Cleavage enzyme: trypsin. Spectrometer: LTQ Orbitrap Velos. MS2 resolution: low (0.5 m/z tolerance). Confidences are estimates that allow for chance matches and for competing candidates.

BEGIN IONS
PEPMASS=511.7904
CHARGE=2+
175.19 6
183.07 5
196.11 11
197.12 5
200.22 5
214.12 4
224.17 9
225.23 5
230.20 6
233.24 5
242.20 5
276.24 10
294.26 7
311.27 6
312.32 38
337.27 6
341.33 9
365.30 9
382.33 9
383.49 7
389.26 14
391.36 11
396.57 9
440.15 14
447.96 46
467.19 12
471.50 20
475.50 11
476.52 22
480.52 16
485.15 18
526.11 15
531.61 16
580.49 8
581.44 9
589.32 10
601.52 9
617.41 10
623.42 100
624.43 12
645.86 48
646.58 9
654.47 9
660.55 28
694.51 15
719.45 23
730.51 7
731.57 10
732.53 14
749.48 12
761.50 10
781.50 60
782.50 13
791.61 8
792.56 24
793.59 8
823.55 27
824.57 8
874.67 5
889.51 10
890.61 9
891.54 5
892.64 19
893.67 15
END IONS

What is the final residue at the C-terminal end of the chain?
R, that is, arginine.

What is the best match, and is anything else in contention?
QLSAPHITR
Conf.: 0.99

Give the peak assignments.
175.19 is y1 | 214.12 is a2 | 224.17 is b2-18 | 242.20 is b2 | 276.24 is y2 | 311.27 is b3-18 | 312.32 is y5^2+ | 382.33 is b4-18 or y7-18^2+ | 389.26 is y3 | 391.36 is y7^2+ | 447.96 is y8^2+ | 617.41 is b6-17 | 623.42 is y5 | 624.43 is y5 isotope | 694.51 is y6 | 719.45 is a7 | 730.51 is b7-17 | 781.50 is y7 | 782.50 is y7 isotope

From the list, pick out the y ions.
y1, y2, y3, y5, y6, y7 and y8.